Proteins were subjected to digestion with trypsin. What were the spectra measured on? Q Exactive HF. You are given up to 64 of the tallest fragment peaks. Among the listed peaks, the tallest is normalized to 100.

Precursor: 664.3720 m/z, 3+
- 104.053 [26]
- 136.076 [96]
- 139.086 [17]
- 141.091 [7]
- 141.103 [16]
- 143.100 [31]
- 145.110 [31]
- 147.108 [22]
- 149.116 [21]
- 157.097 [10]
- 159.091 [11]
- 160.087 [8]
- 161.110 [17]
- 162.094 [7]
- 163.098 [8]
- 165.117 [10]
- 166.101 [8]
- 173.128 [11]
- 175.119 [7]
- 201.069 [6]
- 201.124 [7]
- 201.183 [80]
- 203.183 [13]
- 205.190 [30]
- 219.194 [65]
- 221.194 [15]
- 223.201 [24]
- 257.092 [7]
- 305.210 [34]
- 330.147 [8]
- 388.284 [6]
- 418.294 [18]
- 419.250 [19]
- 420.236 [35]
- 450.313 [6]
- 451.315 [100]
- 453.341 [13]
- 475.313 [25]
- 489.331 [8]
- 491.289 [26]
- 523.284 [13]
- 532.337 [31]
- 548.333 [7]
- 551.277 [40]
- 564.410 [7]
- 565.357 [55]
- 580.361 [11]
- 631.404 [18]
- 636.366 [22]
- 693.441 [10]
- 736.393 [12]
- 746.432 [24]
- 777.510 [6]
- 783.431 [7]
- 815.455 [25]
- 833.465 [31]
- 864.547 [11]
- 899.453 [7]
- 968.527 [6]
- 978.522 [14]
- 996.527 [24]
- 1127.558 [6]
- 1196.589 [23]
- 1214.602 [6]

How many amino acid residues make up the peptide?
Residue count: 12.

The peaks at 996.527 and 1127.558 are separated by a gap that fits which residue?
The distance between the peaks is 131.031, which fits the residue mass of methionine (M), 131.040.

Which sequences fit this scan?
[iTRAQ8plex]-NLVDSYMSIVNK[iTRAQ8plex]
Chance of being right: 0.99

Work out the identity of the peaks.
immonium M (104.053), immonium Y (136.076), tag ion (305.210), b1 (419.250), y1 (451.315), b2 (532.337), y2-NH3 (548.333), y2 (565.357), b3 (631.404), b4 (746.432), y4 (777.510), b5-H2O (815.455), b5 (833.465), y5 (864.547), a6 (968.527), b6-H2O (978.522), b6 (996.527), b7 (1127.558), b8-H2O (1196.589), b8 (1214.602)

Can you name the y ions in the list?
y1, y2, y4 and y5.

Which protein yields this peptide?
Interferon-induced GTP-binding protein Mx (A0A3Q1GH94), residues 675 to 686; number of other genes with the same peptide: 3.